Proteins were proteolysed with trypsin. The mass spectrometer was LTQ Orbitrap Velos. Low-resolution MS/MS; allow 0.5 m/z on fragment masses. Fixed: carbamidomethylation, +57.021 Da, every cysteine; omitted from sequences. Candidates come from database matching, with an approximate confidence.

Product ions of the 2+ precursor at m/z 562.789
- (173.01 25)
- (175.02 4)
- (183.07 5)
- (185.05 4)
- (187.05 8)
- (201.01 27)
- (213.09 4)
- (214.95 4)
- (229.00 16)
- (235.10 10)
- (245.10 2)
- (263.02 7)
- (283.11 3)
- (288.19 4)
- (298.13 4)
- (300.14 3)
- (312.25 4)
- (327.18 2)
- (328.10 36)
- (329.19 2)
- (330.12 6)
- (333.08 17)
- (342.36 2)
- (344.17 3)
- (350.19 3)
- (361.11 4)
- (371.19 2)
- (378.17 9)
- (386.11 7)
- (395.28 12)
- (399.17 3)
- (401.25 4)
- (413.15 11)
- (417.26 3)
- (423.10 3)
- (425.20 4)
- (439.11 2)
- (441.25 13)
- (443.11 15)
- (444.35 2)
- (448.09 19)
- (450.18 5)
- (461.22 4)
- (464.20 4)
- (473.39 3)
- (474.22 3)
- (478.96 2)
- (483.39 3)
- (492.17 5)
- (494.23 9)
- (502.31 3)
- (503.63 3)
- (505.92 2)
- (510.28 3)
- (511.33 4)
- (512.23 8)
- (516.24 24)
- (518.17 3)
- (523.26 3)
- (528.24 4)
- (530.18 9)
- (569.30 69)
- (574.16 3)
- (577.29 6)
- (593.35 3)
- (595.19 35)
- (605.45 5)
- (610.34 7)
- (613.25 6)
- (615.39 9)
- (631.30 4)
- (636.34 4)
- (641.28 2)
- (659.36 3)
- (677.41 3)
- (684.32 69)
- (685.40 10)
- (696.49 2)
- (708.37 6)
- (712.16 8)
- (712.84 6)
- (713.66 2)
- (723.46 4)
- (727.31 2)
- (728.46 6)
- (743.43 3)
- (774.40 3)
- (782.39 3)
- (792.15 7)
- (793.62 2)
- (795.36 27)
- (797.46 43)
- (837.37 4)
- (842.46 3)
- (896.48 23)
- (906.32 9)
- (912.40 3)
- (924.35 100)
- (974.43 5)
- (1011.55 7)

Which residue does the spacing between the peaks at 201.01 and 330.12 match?
The peaks are 129.11 apart, matching glutamate (E) with residue mass 129.04.

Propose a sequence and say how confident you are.
- TVESIFDWK (0.99)

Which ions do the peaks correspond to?
173.01 a2; 183.07 b2-H2O; 201.01 b2; 330.12 b3; 333.08 y2; 399.17 b4-H2O; 448.09 y3; 512.23 b5-H2O or y8++; 530.18 b5; 595.19 y4; 708.37 y5; 795.36 y6; 906.32 y7-H2O; 924.35 y7

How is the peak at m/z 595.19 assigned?
The signal at m/z 595.19 is annotated y4: the last 4 residues (FDWK), charge 1+.

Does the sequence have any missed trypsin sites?
No.

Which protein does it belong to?
Aconitate hydratase (CGC21_3280, E9BDN2), residues 72 to 80 (other genes whose proteins hold it: 5).